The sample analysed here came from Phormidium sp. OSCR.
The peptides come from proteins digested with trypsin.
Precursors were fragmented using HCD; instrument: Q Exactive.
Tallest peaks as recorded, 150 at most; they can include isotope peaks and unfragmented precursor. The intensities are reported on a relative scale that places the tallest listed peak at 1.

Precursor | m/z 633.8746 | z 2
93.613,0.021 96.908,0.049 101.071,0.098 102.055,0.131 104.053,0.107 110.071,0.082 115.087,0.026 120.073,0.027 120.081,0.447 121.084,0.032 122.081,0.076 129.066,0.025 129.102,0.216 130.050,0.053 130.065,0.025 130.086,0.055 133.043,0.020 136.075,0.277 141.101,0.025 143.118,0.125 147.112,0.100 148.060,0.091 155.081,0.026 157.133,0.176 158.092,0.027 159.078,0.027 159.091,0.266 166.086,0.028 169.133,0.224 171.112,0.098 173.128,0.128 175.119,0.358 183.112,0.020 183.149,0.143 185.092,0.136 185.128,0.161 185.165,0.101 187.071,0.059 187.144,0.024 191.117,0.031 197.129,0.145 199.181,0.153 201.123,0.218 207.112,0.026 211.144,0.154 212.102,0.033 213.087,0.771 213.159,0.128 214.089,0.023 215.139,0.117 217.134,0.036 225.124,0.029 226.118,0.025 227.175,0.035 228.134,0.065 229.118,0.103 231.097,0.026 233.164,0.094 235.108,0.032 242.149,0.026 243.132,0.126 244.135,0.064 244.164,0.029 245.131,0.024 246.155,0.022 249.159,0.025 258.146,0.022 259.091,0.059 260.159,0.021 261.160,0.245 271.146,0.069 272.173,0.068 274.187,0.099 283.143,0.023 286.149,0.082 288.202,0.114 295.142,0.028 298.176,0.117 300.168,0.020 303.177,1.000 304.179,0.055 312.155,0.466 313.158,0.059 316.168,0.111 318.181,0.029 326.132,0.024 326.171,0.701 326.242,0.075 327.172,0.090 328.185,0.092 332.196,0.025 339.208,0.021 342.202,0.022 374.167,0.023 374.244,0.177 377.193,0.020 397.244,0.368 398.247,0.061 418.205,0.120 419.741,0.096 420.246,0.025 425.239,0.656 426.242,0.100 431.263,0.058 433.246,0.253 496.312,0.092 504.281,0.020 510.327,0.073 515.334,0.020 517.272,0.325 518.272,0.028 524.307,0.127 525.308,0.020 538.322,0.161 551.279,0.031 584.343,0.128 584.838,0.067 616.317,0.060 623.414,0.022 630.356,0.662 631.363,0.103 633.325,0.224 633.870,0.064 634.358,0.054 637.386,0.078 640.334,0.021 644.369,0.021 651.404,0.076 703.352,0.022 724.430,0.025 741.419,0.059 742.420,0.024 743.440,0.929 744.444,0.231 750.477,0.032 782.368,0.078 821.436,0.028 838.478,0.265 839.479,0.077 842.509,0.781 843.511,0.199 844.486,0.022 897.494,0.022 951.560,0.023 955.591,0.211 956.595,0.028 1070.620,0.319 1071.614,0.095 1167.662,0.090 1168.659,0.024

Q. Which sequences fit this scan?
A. VPDIVILVDQR
Match probability: 0.99
Alternative assignments: none

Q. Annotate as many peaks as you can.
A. y1 175.119 | y2 303.177 | y3 418.205 | y4 517.272 | y5 630.356 | y6 743.440 | y7 842.509 | y8 955.591 | y9 1070.620 | y10 1167.662 | y10²⁺ 584.343 | b2 197.129 | b3 312.155 | b4 425.239 | b5 524.307 | b6 637.386 | b7 750.477 | y1-NH3 158.092 | y2-NH3 286.149 | a2 169.133 | a4 397.244 | a5 496.312 | precursor²⁺ 633.870 | int. PD-CO 185.092 | int. IV-CO 185.165 | int. IL-CO 199.181 | int. DI-CO 201.123 | int. PD 213.087 | int. IV 213.159 | int. IL 227.175 | int. DI 229.118 | int. PDI 326.171 | int. IVI 326.242 | int. DIV 328.185 | int. PDIVI 538.322 | int. PDIVIL 651.404 | imm. Q 101.071 | int. PD isotope 214.089 | y2 isotope 304.179 | b3 isotope 313.158 | int. PDI isotope 327.172 | a4 isotope 398.247 | b4 isotope 426.242 | y4 isotope 518.272 | b5 isotope 525.308 | y5 isotope 631.363 | y6 isotope 744.444 | y7 isotope 843.511 | y8 isotope 956.595 | y9 isotope 1071.614 | y10 isotope 1168.659

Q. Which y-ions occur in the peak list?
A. y1, y2, y3, y4, y5, y6, y7, y8, y9 and y10.

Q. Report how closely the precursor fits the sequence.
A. Computed m/z 633.8744, giving +0.2 ppm error.

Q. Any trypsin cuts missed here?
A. Missed sites: 0.